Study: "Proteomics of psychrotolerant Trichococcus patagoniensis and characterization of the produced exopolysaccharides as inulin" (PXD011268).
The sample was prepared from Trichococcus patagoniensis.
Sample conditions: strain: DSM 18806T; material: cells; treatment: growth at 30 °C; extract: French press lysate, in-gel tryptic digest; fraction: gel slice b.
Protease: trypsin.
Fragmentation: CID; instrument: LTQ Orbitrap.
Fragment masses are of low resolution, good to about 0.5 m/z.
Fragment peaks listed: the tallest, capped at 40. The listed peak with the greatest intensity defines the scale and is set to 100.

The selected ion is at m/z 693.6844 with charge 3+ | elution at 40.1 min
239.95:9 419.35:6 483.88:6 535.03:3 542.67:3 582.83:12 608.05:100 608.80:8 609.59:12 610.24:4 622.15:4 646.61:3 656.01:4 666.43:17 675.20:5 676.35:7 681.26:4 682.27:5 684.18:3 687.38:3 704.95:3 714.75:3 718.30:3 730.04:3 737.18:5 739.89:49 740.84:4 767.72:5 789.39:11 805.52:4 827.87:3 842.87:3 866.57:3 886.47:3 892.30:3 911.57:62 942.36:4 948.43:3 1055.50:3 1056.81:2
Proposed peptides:
#1 EQPFVM(+15.99)LPNGIDLDRYR (probable, 90%)
Elemental formula: C92H143N25O28S; Calculated monoisotopic mass: 2078.0255 Da; Precursor error: +2.8 ppm; Intensity explained: 67%; Bond coverage: 5 of 16; From protein: Glycosyltransferase involved in cell wall biosynthesis (C8U37_102146, A0A2T5IQE9); Location: 164-180; Species: Trichococcus patagoniensis; Observed mass: 2078.031 Da; Residues whose order the peaks leave open: E1-Q2, P3-F4, L7-I11, D12-R17
Annotated peaks: 239.95 -> b2-H2O+, 419.35 -> y6++, 608.05 -> y15+++, 609.59 -> y10++ or y4+, 666.43 -> y11++, 739.89 -> y12++, 789.39 -> y13++, 911.57 -> y15++, 1055.50 -> b9-NH3+